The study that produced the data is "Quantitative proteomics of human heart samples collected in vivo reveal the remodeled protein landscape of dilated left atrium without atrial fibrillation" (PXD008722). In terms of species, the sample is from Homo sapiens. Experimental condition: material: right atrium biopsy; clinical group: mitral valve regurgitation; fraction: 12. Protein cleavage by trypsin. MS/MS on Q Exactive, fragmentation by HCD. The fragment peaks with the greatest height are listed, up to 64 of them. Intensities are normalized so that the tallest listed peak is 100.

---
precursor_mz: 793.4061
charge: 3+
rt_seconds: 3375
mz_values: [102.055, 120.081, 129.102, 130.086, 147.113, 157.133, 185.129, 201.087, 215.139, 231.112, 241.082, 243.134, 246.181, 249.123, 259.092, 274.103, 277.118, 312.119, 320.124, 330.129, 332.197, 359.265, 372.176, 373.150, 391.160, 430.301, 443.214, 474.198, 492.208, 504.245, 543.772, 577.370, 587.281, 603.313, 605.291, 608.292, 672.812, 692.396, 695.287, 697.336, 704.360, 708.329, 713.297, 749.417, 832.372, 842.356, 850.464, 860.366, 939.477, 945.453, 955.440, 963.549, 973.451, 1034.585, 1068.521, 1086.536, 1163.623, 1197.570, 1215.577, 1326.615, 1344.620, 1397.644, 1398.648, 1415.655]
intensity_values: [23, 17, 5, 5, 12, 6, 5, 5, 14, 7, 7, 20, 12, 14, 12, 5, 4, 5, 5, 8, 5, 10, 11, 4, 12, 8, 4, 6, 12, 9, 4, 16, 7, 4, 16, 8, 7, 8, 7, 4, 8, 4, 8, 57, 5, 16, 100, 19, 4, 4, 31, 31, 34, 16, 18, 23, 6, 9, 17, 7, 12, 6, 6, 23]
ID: EFNGQHFILEEAITGDFALVK
Estimated probability: 99%
Modifications: none
Calculated mass: 2377.1954 Da
Error: +0.4 ppm
Matched intensity: 91%
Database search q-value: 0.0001
From protein: Succinyl-CoA:3-ketoacid coenzyme A transferase 1, mitochondrial (OXCT1, P55809)
Location: 191-211
Organism: Homo sapiens
Labelled peaks: 102.055 = a1, 120.081 = F immonium, 129.102 = y1-H2O, 130.086 = y1-NH3, 147.113 = y1, 157.133 = internal-AI-CO, 185.129 = internal-AI, 201.087 = internal-EA, 215.139 = internal-IT, 241.082 = internal-EE-H2O, 243.134 = internal-LE, 246.181 = y2, 249.123 = a2, 259.092 = internal-EE, 274.103 = internal-TGD, 277.118 = b2, 312.119 = internal-EEA-H2O, 320.124 = internal-GDF, 330.129 = internal-EEA, 332.197 = internal-FAL, 359.265 = y3, 372.176 = internal-LEE, 373.150 = b3-H2O, 391.160 = b3, 430.301 = y4, 443.214 = internal-LEEA, 543.772 = b9^2, 577.370 = y5, 608.292 = b10^2, 672.812 = b11^2, 692.396 = y6, 695.287 = b6-H2O, 708.329 = b12^2, 713.297 = b6, 749.417 = y7, 832.372 = a7, 842.356 = b7-H2O, 850.464 = y8, 860.366 = b7, 945.453 = a8, 955.440 = b8-H2O, 963.549 = y9, 973.451 = b8, 1034.585 = y10, 1068.521 = b9-H2O, 1086.536 = b9, 1163.623 = y11, 1197.570 = b10-H2O, 1215.577 = b10, 1326.615 = b11-H2O, 1344.620 = b11, 1397.644 = b12-H2O, 1398.648 = b12-H2O isotope, 1415.655 = b12